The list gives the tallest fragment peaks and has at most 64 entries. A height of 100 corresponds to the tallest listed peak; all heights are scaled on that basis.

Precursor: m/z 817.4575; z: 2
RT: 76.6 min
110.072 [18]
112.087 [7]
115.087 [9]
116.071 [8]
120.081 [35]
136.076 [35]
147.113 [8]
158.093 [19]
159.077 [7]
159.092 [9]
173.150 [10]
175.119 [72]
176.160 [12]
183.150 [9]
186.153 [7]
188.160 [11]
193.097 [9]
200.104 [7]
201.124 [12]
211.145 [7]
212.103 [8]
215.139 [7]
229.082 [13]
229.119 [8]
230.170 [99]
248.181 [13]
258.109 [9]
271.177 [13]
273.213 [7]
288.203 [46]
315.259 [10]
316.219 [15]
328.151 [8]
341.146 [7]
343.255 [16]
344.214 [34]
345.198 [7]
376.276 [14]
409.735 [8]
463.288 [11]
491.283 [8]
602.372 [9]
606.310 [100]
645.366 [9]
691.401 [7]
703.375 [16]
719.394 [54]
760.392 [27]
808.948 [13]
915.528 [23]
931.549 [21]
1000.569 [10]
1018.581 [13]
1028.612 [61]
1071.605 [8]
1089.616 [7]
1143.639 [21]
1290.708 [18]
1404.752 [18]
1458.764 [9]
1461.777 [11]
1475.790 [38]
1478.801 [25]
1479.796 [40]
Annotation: 175.119 y1; 288.203 y2; 703.375 y6; 915.528 y8; 1028.612 y9; 1143.639 y10; 1290.708 y11; 344.214 b1; 491.283 b2; 606.310 b3; 719.394 b4; 931.549 b6; 1018.581 b7; 1089.616 b8; 158.093 y1-NH3; 271.177 y2-NH3; 1000.569 b7-H2O; 1071.605 b8-H2O; 316.219 a1; 463.288 a2; 691.401 a4; 808.948 prec-NH3 2+; 159.077 int SA; 200.104 int AQ; 201.124 int LS; 229.119 int DI; 258.109 int QE; 112.087 imm(R-NH3); 120.081 imm(F); 230.170 cleaved tag
Peptide: [+229.1629]-NFDIVLSAQEIR
ID confidence: 99%
Competing matches: none in contention
Mods: a TMT 6/10/11-plex tag on the N-terminus
Elemental formula: C70[13C]4H121N18[15N]O22
Monoisotopic mass: 1632.9038 Da
Precursor error: -2.1 ppm
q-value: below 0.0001
Protein match: Fatty acid synthase (FASN1, B7Z001)
Location: 2196-2207
Protein's organism: Drosophila melanogaster
Order taken from the database: V5-L6, Q9-E10

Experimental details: Sample source (organism): Drosophila melanogaster. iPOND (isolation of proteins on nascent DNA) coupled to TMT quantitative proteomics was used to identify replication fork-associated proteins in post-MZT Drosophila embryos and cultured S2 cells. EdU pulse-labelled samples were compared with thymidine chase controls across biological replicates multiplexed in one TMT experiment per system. Conditions of this sample: extract: iPOND streptavidin pull-down of EdU-labelled nascent chromatin; multiplexed conditions: EdU pulse and thymidine chase replicates. The proteins had been digested by trypsin. Which fragmentation method? HCD.